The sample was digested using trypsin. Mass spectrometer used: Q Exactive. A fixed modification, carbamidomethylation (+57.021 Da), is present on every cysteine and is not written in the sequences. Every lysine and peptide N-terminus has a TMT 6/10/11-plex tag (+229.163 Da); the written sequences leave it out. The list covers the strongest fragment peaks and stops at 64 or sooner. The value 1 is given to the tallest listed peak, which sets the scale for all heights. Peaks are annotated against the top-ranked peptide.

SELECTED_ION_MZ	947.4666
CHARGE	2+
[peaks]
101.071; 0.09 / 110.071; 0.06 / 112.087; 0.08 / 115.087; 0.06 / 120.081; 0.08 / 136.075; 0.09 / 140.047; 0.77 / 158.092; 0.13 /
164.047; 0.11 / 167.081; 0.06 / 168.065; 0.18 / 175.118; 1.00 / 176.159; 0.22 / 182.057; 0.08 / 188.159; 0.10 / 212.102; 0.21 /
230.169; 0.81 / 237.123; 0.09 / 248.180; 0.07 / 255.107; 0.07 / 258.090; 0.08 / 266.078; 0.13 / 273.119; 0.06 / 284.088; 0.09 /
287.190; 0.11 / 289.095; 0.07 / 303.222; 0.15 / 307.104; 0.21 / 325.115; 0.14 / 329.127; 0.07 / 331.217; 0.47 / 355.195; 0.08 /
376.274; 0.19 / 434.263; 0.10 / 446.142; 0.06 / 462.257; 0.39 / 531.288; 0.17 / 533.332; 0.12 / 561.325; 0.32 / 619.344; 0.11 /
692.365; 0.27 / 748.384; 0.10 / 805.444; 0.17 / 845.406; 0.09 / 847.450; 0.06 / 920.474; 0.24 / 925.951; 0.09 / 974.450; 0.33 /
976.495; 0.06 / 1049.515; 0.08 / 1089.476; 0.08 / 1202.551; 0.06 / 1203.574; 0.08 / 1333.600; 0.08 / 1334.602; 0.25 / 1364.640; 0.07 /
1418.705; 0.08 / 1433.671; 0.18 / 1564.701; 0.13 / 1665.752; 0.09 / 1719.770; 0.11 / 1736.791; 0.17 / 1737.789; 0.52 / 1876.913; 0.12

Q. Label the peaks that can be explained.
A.
y1 +R	175.118
y4 +QLD	531.288
y7 +QGE	845.406
y8 +E	974.450
y9 +D	1089.476
y10 +I	1202.551
y11 +M	1333.600
b1 +T	331.217
b2 +M	462.257
b3 +V	561.325
b4 +M	692.365
b5 +I	805.444
b6 +D	920.474
b7 +E	1049.515
y1-NH3	158.092
y2-NH3	273.119
a1	303.222
a2	434.263
a3	533.332
imm. Q	101.071
imm. R-NH3	112.087
tag ion	230.169

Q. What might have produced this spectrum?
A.
- TMVMIDEQGEQLDR	near certain, 99%